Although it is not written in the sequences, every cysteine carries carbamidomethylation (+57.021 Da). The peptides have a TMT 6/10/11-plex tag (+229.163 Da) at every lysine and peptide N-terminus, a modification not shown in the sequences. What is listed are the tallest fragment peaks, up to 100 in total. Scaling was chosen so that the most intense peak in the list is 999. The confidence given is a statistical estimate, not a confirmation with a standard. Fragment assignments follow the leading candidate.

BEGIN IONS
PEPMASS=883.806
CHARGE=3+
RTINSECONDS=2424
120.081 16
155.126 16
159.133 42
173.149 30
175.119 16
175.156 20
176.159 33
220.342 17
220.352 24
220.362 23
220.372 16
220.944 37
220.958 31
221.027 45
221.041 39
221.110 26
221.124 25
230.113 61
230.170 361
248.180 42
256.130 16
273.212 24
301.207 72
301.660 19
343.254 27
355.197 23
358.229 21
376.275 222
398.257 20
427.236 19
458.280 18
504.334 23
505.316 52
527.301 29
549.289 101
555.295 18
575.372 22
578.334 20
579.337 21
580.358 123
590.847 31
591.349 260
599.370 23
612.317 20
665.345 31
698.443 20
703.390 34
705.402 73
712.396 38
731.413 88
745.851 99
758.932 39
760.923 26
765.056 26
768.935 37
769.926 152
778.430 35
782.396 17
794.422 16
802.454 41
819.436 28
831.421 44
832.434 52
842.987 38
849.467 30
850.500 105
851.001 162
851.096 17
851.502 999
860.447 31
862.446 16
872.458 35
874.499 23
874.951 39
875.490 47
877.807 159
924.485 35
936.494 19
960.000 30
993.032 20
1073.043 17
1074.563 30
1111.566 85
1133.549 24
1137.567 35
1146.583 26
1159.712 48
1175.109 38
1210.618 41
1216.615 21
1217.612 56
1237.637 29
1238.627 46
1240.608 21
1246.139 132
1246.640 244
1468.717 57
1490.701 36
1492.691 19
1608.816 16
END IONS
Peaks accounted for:
* 376.28 = y1 +K
* 505.32 = y2 +E
* 731.41 = y4 +PE
* 802.45 = y5 +A
* 1159.71 = y6 +K
* 580.36 = y6++
* 705.40 = y8++ +ID(na)
* 769.93 = y9++ +E
* 936.49 = y12++ +AFD
* 993.03 = y13++ +I
* 1074.56 = y14++ +Y
* 1146.58 = y16++ +GS
* 1175.11 = y17++ +G
* 301.21 = b1 +A
* 358.23 = b2 +G
* 665.35 = b5 +GSY
* 778.43 = b6 +I
* 849.47 = b7 +A
* 1111.57 = b9 +FD
* 1240.61 = b10 +E
* 1490.70 = b12 +ID(na)
* 924.49 = b13++ +K
* 960.00 = b14++ +A
* 1073.04 = b16++ +PE
* 1137.57 = b17++ +E
* 760.92 = y9-H2O++
* 273.21 = a1
* 877.81 = p-H2O+++
* 120.08 = imm. F
* 230.17 = intact tag
Shortlist:
  AGGSYIAFDEIDKAPEEK with a sodium ion in place of a proton (+21.982 Da); the site is not settled	0.90
Protein match: Elongation factor Tu (tuf, A0ABX6NCX7) | Residues: 40-57 | Protein's organism: Oceanidesulfovibrio marinus | Observed mass: 2648.396 Da

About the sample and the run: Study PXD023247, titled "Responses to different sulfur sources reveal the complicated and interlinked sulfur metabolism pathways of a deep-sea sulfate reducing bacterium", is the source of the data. The sample analysed here came from Oceanidesulfovibrio marinus. The digestion used trypsin. Run on Q Exactive Plus, fragmented with HCD.